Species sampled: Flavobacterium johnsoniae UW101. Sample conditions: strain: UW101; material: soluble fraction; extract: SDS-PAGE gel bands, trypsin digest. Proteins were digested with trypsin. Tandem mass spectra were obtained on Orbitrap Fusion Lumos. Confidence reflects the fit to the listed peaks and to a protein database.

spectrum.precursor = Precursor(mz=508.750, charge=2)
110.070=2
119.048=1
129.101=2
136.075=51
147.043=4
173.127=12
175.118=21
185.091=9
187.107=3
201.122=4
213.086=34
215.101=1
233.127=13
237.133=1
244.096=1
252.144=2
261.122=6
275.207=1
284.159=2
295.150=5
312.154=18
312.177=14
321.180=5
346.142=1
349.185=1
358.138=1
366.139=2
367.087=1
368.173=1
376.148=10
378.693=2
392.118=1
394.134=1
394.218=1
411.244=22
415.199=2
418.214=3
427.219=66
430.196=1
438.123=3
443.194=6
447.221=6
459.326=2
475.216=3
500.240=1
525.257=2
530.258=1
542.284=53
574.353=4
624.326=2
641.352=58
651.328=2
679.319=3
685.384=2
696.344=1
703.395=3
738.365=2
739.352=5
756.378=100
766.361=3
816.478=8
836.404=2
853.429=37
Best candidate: YPDVMVHR
Est. probability: 0.99
Mods: none
Bonds covered: 7 of 7
Protein: Ribonuclease R (rnr, A5FL71)
Fragment matches:
110.070=2 [immonium H]
119.048=1 [unknown]
129.101=2 [unknown]
136.075=51 [immonium Y]
147.043=4 [unknown]
173.127=12 [unknown]
175.118=21 [y1]
185.091=9 [int. PD-CO]
187.107=3 [int. DV-CO]
201.122=4 [unknown]
213.086=34 [int. PD]
215.101=1 [int. DV]
233.127=13 [a2]
237.133=1 [int. VH]
244.096=1 [unknown]
252.144=2 [unknown]
261.122=6 [b2]
275.207=1 [unknown]
284.159=2 [unknown]
295.150=5 [y2-NH3]
312.154=18 [int. PDV]
312.177=14 [y2]
321.180=5 [y5²⁺]
346.142=1 [int. DVM]
349.185=1 [unknown]
358.138=1 [b3-H2O]
366.139=2 [unknown]
367.087=1 [unknown]
368.173=1 [int. MVH]
376.148=10 [b3]
378.693=2 [y6²⁺]
392.118=1 [unknown]
394.134=1 [unknown]
394.218=1 [y3-NH3]
411.244=22 [y3]
415.199=2 [unknown]
418.214=3 [y7-H2O²⁺]
427.219=66 [y7²⁺]
430.196=1 [unknown]
438.123=3 [unknown]
443.194=6 [int. PDVM]
447.221=6 [a4]
459.326=2 [unknown]
475.216=3 [b4]
500.240=1 [precursor-NH3²⁺]
525.257=2 [y4-NH3]
530.258=1 [unknown]
542.284=53 [y4]
574.353=4 [unknown]
624.326=2 [y5-NH3]
641.352=58 [y5]
651.328=2 [unknown]
679.319=3 [int. PDVMVH]
685.384=2 [unknown]
696.344=1 [unknown]
703.395=3 [unknown]
738.365=2 [y6-H2O]
739.352=5 [y6-NH3]
756.378=100 [y6]
766.361=3 [unknown]
816.478=8 [unknown]
836.404=2 [y7-NH3]
853.429=37 [y7]